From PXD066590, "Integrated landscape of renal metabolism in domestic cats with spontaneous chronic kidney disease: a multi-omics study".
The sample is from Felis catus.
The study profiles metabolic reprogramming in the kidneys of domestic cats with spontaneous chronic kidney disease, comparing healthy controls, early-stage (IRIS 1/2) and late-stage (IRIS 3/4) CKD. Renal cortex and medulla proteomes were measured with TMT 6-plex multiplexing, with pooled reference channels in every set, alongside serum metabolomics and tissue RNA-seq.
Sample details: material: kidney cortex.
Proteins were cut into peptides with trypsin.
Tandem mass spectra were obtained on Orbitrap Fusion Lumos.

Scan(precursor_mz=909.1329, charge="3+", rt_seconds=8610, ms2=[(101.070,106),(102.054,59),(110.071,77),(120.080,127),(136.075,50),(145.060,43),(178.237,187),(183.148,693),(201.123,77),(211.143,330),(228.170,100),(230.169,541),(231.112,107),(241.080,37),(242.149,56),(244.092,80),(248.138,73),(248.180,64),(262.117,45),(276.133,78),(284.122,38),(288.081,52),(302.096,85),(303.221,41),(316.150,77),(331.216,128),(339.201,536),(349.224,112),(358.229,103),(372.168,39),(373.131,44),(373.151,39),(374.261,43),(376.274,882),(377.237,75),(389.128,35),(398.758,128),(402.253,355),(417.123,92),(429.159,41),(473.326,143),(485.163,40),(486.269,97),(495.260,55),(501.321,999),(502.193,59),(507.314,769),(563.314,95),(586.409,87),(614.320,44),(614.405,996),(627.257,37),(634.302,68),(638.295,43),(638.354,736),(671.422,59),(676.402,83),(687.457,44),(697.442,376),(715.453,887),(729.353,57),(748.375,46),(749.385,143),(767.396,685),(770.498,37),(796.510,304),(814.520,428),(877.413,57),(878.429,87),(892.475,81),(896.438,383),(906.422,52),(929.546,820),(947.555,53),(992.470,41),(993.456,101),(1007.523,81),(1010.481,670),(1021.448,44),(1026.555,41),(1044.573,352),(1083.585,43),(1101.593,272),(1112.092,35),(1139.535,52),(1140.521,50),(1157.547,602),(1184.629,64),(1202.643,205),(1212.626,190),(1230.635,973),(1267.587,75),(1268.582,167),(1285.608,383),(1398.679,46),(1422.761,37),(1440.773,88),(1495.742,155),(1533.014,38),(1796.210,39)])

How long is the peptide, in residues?
Residue count: 20.

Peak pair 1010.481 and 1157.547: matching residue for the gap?
The two peaks differ by 147.066; this matches phenylalanine (F), residue mass 147.068.

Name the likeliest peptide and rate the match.
1. (+229.16)-TAVITVDN(+0.98)GEPIQFNEEMMK(+229.16): 99%

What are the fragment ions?
501.321 = b3, 614.405 = b4, 1230.635 = b10, 715.453 = b5, 376.274 = y1, 929.546 = b7, 507.314 = y2, 638.354 = y3, 183.148 = int(PI-CO), 767.396 = y4, 1010.481 = y6, 1157.547 = y7, 230.169 = cleaved tag, 339.201 = int(PIQ), 814.520 = b6, 1285.608 = y8, 896.438 = y5, 697.442 = b5-H2O, 402.253 = b2, 1044.573 = b8, 211.143 = int(PI), 796.510 = b6-H2O, 1101.593 = b9, 1202.643 = a10, 1212.626 = b10-H2O, 1268.582 = y8-NH3, 1495.742 = y10, 473.326 = a3, 749.385 = y4-H2O, 331.216 = b1, 120.080 = imm. F, 101.070 = imm. Q, 993.456 = y6-NH3, 486.269 = int(PIQF), 417.123 = int(DN(+0.98)GE), 1440.773 = b12, 878.429 = y5-H2O, 586.409 = a4, 302.096 = int(N(+0.98)GE), 244.092 = int(NE), 276.133 = int(QF), 201.123 = int(TV), 316.150 = int(TVD), 1267.587 = y8-H2O, 248.138 = int(QF-CO), 634.302 = y8-H2O^2, 102.054 = imm. E, 729.353 = int(PIQFNE), 242.149 = int(IQ), 288.081 = int(DN(+0.98)G), 1139.535 = y7-H2O, 1140.521 = y7-NH3, 1398.679 = y9, 748.375 = y10^2, 262.117 = int(FN), 373.131 = int(NEE), 687.457 = a5, 374.261 = a2, 1083.585 = b9-H2O, 992.470 = y6-H2O, 1026.555 = b8-H2O, 303.221 = a1, 284.122 = int(GEP), 1422.761 = b12-H2O

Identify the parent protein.
Aminotransferase class I/classII large domain-containing protein (AADAT, A0ABI7WUK7), residues 50 to 69.

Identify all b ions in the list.
b1, b2, b3, b4, b5, b6, b7, b8, b9, b10 and b12.

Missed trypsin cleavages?
Zero.

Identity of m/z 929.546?
m/z 929.546 is identified as b7, representing the first 7 residues (TAVITVD), charge 1+.